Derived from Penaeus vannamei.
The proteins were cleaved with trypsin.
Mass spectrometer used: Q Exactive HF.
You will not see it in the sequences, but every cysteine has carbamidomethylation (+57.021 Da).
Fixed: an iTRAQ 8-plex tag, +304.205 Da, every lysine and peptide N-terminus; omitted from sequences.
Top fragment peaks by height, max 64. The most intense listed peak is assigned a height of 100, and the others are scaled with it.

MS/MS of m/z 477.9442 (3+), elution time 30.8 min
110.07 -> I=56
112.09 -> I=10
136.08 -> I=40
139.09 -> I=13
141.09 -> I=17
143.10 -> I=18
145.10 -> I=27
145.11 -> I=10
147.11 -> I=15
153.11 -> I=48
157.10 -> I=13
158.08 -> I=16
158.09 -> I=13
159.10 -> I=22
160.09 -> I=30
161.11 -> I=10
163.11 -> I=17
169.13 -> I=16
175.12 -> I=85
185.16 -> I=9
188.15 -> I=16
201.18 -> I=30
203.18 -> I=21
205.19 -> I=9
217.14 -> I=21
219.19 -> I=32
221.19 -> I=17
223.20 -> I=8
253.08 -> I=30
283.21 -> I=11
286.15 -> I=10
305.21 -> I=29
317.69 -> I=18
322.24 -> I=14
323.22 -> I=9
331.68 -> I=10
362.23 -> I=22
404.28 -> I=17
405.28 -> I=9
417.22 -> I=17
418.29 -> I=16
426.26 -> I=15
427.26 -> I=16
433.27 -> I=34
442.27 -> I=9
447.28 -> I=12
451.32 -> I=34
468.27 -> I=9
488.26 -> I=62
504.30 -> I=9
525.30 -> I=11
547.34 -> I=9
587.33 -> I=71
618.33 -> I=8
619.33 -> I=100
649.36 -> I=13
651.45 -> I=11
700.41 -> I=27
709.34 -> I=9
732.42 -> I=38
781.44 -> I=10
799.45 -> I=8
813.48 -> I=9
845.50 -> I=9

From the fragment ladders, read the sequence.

At charge 3+, a precursor m/z of 477.9442 gives a neutral mass of 1430.811 Da.

y ions read from the C-terminal end; the starting point is water plus a proton (19.018):
y1 175.12: +156.10 = R
y3 417.22: +242.10 = a gap that may be N + Q (this step gives no order)
y4 488.26: +71.04 = A
y5 587.33: +99.07 = V
y6 700.41: +113.08 = L/I
Mass difference, last y ion to MH+: 731.41 = an open gap

b ladder, starting at 1.007 for a proton, read from the N-terminus:
b1 433.27: +432.26 = Q with the terminal +304.21
b2 504.30: +71.03 = A
b3 619.33: +115.03 = D
b4 732.42: +113.09 = L/I
b5 845.50: +113.08 = L/I

Putting the steps together: QADLLVA{242.10}R. This is not a full sequence. Leu and Ile weigh the same, so both are written L.

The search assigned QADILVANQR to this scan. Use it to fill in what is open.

NQ accounts for the 242.10 gap (calc. 242.102).
The whole peptide comes to 1430.815 Da, against 1430.811 measured.

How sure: 99%
Fragment matches: {"175.12": "y_1", "417.22": "y_3", "488.26": "y_4", "587.33": "y_5", "700.41": "y_6", "433.27": "b_1", "504.30": "b_2", "619.33": "b_3", "732.42": "b_4", "845.50": "b_5", "158.09": "y_1-NH3", "286.15": "y_2-NH3", "405.28": "a_1", "112.09": "immonium R-NH3"}